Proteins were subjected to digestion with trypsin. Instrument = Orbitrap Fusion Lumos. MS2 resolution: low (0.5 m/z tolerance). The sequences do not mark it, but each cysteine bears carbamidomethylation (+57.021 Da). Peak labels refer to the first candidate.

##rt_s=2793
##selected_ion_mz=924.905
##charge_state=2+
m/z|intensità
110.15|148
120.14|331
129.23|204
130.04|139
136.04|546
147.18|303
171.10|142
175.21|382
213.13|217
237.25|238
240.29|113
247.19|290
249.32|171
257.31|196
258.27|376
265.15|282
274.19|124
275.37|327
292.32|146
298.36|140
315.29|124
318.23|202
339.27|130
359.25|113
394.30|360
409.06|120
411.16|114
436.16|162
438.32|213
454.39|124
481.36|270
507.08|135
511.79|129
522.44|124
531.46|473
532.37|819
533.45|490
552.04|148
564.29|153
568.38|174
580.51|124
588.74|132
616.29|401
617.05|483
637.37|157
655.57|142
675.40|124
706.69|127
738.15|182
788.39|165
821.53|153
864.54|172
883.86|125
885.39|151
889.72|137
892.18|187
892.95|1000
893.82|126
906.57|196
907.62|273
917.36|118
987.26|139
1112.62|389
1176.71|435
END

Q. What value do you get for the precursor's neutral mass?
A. With 1.00728 as the proton mass, (m/z − 1.00728) × 2 = 1847.795 Da.

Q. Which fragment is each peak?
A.
147.18	y1 +K
275.37	y2 +Q
438.32	y3 +Y
885.39	y8
511.79	y9^2 +H
1176.71	y11 +PG
265.15	b2 +YT
257.31	y2-18
258.27	y2-17
247.19	b2-18
394.30	b3-18
237.25	a2
110.15	immonium H
120.14	immonium F

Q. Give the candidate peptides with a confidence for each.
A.
* YTFCTPGHM[Oxidation]AGTAYQK: 99%

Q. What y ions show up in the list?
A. y1, y2, y3, y8, y9 and y11.

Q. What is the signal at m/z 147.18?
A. The peak at m/z 147.18 is y1: the last residue (K), charge 1+.

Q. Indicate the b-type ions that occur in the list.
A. b2.